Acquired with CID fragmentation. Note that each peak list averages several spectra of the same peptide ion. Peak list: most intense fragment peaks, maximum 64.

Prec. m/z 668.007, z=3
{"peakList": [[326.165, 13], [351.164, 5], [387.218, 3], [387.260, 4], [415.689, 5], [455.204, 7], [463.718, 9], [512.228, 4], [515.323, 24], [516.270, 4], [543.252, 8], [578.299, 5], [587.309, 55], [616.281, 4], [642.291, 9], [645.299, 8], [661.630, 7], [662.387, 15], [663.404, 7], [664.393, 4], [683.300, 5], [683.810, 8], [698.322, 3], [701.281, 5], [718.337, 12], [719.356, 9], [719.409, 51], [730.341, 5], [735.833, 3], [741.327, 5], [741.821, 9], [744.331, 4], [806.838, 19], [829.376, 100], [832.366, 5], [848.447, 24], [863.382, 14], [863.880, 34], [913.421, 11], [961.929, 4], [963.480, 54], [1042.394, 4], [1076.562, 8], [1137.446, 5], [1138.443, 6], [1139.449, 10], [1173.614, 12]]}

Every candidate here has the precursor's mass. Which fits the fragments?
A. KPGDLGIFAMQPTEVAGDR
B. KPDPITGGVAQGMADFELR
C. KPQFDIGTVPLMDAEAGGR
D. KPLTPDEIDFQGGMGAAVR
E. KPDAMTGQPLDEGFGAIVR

Option E.

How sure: near certain
Ions assigned: 829.376 is b8, 587.309 is y11(2+), 963.480 is y9, 719.409 is y7, 515.323 is y5, 848.447 is y8, 662.387 is y6, 326.165 is internal PLD, 1173.614 is y11, 463.718 is b9(2+), 642.291 is b12(2+), 543.252 is b5, 1076.562 is y10, 455.204 is b9-17(2+), 351.164 is b7(2+), 578.299 is y11-18(2+), 683.300 is b7-18, 387.260 is y3, 512.228 is internal PLDEG, 744.331 is b14(2+), 735.833 is b14-17(2+)